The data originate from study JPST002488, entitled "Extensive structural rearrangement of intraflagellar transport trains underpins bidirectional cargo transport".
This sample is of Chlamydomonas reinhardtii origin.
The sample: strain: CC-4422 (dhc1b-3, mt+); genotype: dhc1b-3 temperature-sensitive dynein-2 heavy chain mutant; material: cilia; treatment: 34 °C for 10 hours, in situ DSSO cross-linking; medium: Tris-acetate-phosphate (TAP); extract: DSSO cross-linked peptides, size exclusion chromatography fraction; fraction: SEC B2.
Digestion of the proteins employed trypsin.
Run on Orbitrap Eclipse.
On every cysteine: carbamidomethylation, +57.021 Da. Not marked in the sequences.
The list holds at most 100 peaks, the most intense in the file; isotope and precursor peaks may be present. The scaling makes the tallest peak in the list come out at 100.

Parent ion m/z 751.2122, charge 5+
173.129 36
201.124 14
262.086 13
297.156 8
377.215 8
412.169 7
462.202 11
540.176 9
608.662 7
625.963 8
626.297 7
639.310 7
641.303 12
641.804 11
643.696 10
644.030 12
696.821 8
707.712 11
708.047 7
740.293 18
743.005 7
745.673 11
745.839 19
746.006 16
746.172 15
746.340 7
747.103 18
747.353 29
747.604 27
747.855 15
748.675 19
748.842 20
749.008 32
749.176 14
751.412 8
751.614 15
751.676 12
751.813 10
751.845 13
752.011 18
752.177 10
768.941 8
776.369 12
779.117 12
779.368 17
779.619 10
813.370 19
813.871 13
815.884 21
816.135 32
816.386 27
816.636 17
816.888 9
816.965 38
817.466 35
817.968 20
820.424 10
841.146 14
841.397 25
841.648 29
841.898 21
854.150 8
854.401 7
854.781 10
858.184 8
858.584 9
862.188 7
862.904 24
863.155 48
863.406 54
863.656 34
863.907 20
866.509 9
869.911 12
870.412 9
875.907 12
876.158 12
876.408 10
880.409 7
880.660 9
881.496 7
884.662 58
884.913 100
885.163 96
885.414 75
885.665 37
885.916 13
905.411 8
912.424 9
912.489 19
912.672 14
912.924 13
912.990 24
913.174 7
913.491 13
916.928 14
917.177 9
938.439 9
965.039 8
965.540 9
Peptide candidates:
  RPAGGHLMPLSGKPGAPGAAPAGAPPPPVHAAPPPLLSSR	low
Assignments: 608.66 (b20³⁺), 643.70 (y20³⁺), 644.03 (y20³⁺ 13C), 747.60 (p-H2O⁵⁺), 816.97 (y16²⁺), 817.47 (y16²⁺ 13C), 817.97 (y16²⁺ 13C2), 820.42 (b8), 866.51 (y8), 912.49 (b20²⁺), 912.99 (b20²⁺ 13C), 913.49 (b20²⁺ 13C2), 965.04 (y20²⁺), 965.54 (y20²⁺ 13C)
Apparently also in the isolation window: TVNM(+15.99)YDTQSSTFQPRPEGPFEAEHITDQPAAHEHFDTTR/6 at m/z 751.51, with 201.12 (b2), 377.22 (y3), 462.20 (b4), 639.31 (y5), 740.29 (b6), 776.37 (y6), 905.41 (y7)